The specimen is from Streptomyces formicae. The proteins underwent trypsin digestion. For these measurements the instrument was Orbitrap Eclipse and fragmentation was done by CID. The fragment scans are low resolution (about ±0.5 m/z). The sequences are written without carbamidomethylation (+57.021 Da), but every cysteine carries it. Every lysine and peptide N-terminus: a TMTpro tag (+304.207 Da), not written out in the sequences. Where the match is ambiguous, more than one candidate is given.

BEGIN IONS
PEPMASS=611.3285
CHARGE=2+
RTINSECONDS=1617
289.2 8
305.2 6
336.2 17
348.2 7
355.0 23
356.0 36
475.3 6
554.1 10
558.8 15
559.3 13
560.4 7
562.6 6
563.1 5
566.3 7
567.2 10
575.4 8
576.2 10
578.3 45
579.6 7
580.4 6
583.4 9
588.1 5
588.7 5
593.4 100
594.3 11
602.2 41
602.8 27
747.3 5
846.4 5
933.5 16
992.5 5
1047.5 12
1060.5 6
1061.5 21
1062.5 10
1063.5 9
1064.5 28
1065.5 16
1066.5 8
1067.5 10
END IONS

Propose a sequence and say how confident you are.
AVSNQENR
How sure: 0.99

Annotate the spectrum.
p-H2O 2+ 602.2, b6 933.5, b7 1047.5, y2 289.2, a1 348.2, b2 475.3, y7 846.4, y6 747.3

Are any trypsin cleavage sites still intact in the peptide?
No.